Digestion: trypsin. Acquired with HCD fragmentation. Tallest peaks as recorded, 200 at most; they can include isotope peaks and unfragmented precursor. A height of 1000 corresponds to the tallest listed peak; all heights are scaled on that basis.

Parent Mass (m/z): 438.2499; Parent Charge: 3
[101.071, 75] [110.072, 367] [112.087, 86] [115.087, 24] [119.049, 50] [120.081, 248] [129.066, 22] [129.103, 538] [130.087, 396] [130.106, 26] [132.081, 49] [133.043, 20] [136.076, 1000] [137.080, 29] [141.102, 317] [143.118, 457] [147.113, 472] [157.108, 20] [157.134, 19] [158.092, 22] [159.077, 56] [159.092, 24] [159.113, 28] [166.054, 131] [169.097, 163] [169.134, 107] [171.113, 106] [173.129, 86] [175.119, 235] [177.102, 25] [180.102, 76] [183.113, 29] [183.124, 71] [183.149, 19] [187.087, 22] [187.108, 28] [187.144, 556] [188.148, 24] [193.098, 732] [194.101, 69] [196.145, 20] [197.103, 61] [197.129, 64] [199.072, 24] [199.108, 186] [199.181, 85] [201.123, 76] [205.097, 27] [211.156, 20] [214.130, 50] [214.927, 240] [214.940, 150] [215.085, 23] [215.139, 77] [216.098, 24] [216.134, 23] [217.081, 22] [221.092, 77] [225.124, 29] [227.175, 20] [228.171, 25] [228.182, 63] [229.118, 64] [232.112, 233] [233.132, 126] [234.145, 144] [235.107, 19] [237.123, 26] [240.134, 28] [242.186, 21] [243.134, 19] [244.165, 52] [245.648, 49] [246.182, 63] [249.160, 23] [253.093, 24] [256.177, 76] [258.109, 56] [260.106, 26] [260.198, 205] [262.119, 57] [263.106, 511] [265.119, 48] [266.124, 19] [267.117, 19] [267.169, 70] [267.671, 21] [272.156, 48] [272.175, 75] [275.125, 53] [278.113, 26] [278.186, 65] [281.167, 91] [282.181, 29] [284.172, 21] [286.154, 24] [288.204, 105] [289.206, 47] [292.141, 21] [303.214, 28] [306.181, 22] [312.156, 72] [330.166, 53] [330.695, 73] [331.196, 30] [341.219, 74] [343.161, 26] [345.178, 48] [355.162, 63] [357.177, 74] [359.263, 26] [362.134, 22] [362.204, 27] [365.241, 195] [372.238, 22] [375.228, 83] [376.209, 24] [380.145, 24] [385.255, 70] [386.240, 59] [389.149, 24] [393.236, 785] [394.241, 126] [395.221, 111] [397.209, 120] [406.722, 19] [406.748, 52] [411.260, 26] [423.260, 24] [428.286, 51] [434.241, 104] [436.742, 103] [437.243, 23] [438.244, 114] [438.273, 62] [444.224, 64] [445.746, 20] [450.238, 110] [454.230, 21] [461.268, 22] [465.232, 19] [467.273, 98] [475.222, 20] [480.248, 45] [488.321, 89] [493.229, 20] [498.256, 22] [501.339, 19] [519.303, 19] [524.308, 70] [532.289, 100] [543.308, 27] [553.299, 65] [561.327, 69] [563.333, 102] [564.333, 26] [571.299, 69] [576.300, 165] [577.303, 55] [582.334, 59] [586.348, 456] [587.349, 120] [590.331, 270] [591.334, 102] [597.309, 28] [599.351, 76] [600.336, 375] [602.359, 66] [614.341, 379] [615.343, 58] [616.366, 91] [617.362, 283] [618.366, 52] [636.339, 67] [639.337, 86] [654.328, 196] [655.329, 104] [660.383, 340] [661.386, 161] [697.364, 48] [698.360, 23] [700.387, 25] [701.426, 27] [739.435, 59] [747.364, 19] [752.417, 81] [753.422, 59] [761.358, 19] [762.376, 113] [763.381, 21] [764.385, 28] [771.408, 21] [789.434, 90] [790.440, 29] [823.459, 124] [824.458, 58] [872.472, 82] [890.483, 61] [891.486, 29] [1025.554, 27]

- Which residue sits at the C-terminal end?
  K = lysine.

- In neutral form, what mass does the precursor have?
  Computed: 1311.728 Da. Method: (m/z − 1.00728) × 3.

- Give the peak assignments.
  147.113 → y1
260.198 → y2
423.260 → y3
524.308 → y4
639.337 → y5
752.417 → y6
823.459 → y7
256.177 → b2
393.236 → b3
245.648 → b4++
561.327 → b5
281.167 → b5++
789.434 → b7
395.221 → b7++
890.483 → b8
445.746 → b8++
129.103 → y1-H2O
130.087 → y1-NH3
242.186 → y2-H2O
120.081 → b2-NH3++
375.228 → b3-H2O
376.209 → b3-NH3
872.472 → b8-H2O
228.182 → a2
365.241 → a3
282.181 → internal-PAL
312.156 → internal-LDT-H2O
330.166 → internal-LDT
362.134 → internal-DTY-H2O
380.145 → internal-DTY
397.209 → internal-PALD
493.229 → internal-LDTY
498.256 → internal-PALDT
110.072 → H immonium
112.087 → R-NH3 immonium
136.076 → Y immonium
130.106 → y1-H2O 13C
137.080 → Y immonium 13C
394.241 → b3 13C
753.422 → y6 13C
790.440 → b7 13C
824.458 → y7 13C
891.486 → b8 13C

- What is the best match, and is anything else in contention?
  RVHPALDTYIK, 99%

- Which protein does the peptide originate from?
  Testis-expressed protein 264 (TEX264, Q9Y6I9, Homo sapiens), residues 150 to 160.

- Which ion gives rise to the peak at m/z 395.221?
  That peak, m/z 395.221, is b7++: the first 7 residues (RVHPALD), charge 2+.